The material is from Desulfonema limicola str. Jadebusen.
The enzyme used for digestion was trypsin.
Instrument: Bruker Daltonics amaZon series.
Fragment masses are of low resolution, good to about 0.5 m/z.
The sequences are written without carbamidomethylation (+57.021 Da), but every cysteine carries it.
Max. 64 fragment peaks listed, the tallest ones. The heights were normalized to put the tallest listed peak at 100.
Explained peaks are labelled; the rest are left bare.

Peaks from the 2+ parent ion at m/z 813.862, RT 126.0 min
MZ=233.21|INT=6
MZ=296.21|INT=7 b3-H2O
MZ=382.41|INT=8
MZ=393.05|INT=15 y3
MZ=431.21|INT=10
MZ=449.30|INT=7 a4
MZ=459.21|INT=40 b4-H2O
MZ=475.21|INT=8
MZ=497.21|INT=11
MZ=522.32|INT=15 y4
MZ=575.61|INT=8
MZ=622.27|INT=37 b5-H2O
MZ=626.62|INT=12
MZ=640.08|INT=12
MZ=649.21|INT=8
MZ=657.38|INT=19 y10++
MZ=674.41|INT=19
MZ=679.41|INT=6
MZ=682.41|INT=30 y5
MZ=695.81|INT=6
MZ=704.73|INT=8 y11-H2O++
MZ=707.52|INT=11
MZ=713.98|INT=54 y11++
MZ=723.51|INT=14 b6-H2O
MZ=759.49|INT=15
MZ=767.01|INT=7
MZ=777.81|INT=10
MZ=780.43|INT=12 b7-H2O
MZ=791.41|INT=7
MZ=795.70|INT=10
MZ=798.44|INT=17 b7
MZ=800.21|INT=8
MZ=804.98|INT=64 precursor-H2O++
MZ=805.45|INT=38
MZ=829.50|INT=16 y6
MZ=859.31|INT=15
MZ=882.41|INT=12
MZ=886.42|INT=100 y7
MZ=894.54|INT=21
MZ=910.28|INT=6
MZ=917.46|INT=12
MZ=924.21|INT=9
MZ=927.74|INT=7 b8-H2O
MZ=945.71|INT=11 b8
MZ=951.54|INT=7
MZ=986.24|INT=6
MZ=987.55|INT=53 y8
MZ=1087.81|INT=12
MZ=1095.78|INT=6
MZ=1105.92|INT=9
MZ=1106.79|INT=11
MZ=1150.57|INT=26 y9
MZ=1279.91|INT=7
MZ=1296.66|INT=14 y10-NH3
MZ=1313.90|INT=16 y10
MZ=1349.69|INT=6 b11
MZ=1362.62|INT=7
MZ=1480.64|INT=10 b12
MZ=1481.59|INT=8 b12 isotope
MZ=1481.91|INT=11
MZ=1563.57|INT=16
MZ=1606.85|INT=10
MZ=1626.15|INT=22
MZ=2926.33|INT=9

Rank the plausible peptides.
SILYYTGFCEDMK, 99%

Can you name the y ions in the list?
y3, y4, y5, y6, y7, y8, y9, y10 and y11.

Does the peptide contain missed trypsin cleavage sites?
Missed sites: 0.

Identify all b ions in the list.
b7, b8, b11 and b12.

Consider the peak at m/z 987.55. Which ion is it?
m/z 987.55 is y8: the last 8 residues (TGFCEDMK), charge 1+.